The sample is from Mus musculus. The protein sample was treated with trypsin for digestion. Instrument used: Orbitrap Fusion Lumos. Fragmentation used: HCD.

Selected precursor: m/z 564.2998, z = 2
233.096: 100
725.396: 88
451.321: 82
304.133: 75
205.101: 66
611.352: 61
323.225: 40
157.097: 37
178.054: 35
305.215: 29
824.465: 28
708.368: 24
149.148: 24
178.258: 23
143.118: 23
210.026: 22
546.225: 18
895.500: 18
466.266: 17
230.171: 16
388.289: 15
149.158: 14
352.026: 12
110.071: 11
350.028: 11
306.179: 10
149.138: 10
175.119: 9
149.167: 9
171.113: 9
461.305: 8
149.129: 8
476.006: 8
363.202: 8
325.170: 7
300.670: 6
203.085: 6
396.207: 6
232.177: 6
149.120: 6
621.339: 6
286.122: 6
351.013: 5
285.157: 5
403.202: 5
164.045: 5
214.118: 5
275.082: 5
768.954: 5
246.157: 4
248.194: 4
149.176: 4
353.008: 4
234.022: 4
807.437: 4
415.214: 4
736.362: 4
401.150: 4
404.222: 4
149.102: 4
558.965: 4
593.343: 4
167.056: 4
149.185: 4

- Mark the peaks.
  233.096 → b2+
725.396 → y3+
451.321 → y1+
304.133 → b3+
205.101 → a2+
611.352 → y2+
305.215 → cleaved tag
824.465 → y4+
708.368 → y3-NH3+
143.118 → internal AV-CO
895.500 → y5+
171.113 → internal AV
203.085 → internal MA
286.122 → b3-H2O+
285.157 → internal AVN
403.202 → b4+
214.118 → internal VN
275.082 → internal NC[+57.0215]
807.437 → y4-NH3+
404.222 → y4-NH3++
593.343 → y2-H2O+

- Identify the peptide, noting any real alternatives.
    TMAVNC[+57.0215]K[+304.2071] - very strong, 98%

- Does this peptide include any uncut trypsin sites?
  No site was missed.